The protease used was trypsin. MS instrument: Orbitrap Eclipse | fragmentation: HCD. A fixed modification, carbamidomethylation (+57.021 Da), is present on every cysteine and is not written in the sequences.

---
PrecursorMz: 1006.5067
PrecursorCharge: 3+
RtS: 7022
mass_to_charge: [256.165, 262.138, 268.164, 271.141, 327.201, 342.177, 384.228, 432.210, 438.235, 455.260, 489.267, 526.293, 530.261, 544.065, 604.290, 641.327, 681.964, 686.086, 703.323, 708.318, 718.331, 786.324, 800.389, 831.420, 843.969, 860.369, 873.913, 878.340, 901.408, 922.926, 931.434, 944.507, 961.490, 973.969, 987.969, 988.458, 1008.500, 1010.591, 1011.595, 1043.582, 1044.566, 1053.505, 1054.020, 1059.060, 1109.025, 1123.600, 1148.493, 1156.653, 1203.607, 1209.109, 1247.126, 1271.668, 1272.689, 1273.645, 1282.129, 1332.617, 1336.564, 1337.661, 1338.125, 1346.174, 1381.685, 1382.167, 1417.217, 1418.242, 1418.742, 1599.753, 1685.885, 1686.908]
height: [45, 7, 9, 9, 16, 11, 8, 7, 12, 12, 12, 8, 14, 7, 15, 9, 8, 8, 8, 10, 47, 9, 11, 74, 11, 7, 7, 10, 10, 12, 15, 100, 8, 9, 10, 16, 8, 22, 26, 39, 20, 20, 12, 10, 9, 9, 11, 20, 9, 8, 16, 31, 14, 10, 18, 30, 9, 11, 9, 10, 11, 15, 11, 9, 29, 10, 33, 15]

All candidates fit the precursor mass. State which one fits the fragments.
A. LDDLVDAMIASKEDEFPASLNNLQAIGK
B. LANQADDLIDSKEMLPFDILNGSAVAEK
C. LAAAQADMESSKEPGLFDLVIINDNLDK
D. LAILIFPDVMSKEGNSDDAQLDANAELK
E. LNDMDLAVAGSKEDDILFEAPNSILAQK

LAAAQADMESSKEPGLFDLVIINDNLDK, candidate C. Totals of matched b and y ions: 0 for A, 1 for B, 30 for C, 1 for D and 0 for E.

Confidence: confident
Explained peaks: {"b3": 256.165, "y2": 262.138, "int(PGL)": 268.164, "int(AAQ)": 271.141, "b4": 327.201, "int(AAAQ)": 342.177, "int(ESSK)": 432.210, "b5-NH3": 438.235, "b5": 455.260, "y4": 489.267, "b6": 526.293, "int(PGLFD)": 530.261, "y5": 604.290, "b7": 641.327, "y6": 718.331, "b16²⁺": 800.389, "y7": 831.420, "b17²⁺": 873.913, "b9": 901.408, "b18-NH3²⁺": 922.926, "b18²⁺": 931.434, "y8": 944.507, "b19²⁺": 987.969, "b10": 988.458, "y9": 1043.582, "y19²⁺": 1059.060, "y20²⁺": 1123.600, "y10": 1156.653, "y11": 1271.668, "y23-NH3²⁺": 1273.645, "y23²⁺": 1282.129, "b13": 1332.617, "y24-NH3²⁺": 1337.661, "y24²⁺": 1346.174, "y25²⁺": 1381.685, "y26²⁺": 1417.217, "y12": 1418.742, "b16": 1599.753, "y15": 1685.885}